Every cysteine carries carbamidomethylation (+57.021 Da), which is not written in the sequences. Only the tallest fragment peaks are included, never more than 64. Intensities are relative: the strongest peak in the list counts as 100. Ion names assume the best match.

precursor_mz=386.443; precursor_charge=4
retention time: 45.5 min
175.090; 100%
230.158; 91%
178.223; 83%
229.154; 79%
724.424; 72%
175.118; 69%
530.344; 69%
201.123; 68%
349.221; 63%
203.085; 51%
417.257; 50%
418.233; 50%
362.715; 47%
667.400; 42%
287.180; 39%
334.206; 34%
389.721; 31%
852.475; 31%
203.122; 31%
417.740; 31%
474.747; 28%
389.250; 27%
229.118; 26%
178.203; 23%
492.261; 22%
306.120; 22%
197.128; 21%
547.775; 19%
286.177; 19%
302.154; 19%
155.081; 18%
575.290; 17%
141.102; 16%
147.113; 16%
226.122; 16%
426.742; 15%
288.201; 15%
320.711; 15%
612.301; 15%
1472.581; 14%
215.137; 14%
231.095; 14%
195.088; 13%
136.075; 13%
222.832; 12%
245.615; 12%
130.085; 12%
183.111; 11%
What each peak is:
a2 175.090
y5 724.424
y1 175.118
y3 530.344
VE-CO internal 201.123
b2 203.085
y2 417.257
y6-NH3^2+ 418.233
y5^2+ 362.715
y4 667.400
y4^2+ 334.206
y6 852.475
VE internal 229.118
y7^2+ 492.261
y8-H2O^2+ 547.775
b3 302.154
y6^2+ 426.742
y9-H2O^2+ 612.301
GH internal 195.088
Suggested sequence: AMVEEMQGHLK[GG]R (prob. 99%)
PTMs: a diglycine remnant of ubiquitin on K11 | Elemental formula: C63H107N21O20S2 | Cleavages seen: 9 of 11 | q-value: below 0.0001 | From protein: Transducin beta-like protein 2 (TBL2, Q9Y4P3) | Protein positions: 407-418 | Organism: Homo sapiens | Observed mass: 1541.743 Da

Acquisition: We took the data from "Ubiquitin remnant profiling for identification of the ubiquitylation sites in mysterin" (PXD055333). Material from Homo sapiens was analysed. The sample: strain: HEK293T; material: cells; genotype: mysterin wild type overexpression; extract: K-ε-GG ubiquitin remnant peptide enrichment. Enzyme used for proteolysis: trypsin. Acquisition details: instrument Orbitrap Fusion Lumos, fragmentation HCD.